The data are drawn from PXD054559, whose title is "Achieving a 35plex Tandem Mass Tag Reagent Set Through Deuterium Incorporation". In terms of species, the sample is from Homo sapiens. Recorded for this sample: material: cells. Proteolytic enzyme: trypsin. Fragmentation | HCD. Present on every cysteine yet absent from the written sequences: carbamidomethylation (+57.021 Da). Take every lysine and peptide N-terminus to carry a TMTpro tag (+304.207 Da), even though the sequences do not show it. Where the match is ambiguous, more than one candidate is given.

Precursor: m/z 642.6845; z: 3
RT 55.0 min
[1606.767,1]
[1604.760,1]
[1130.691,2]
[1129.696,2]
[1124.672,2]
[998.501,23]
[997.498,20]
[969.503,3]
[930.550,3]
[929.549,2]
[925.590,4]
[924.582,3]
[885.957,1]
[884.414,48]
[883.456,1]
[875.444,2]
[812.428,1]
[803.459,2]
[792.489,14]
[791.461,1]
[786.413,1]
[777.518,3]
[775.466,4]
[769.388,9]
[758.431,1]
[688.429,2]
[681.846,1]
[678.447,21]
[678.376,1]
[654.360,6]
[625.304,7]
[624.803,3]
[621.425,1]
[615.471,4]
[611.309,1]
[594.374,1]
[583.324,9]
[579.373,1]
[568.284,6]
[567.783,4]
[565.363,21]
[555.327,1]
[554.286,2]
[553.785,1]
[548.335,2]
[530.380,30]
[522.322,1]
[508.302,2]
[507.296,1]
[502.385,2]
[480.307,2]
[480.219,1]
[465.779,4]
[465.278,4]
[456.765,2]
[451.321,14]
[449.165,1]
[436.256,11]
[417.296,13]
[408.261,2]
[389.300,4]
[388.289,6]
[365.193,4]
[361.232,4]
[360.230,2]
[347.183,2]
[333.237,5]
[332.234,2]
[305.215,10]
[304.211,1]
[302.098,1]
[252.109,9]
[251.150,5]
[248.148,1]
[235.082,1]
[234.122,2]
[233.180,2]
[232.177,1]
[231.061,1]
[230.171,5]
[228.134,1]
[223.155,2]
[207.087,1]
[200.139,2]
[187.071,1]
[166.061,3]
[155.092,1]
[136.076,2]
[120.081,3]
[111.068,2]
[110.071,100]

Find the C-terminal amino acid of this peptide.
Residue: lysine (K).

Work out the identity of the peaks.
110.071 immonium H | 120.081 immonium F | 187.071 int. AD | 200.139 int. NL-28 | 223.155 int. LH-28 | 228.134 int. NL | 231.061 int. DD | 251.150 int. LH | 252.109 int. HN | 302.098 int. ADD | 305.215 whole tag | 365.193 int. LHN | 408.261 a1 | 436.256 b1 | 449.165 int. FADD | 451.321 y1 | 456.765 y5-17^2+ | 465.278 y5^2+ | 465.779 y5^2+ iso1 | 480.219 int. DLHN | 548.335 y2-17 | 555.327 a2 | 565.363 y2 | 567.783 b7^2+ | 583.324 b2 | 624.803 b8^2+ | 654.360 b3 | 678.447 y3 | 769.388 b4 | 775.466 y4-17 | 792.489 y4 | 884.414 b5 | 929.549 y5 | 969.503 a6 | 997.498 b6 | 998.501 b6 iso1

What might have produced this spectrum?
MFADDLHNLNK
Assignment confidence: 0.99

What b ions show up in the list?
b1, b2, b3, b4, b5, b6, b7 and b8.

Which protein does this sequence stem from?
Large ribosomal subunit protein mL51 (MRPL51, Q4U2R6), residues 102 to 112.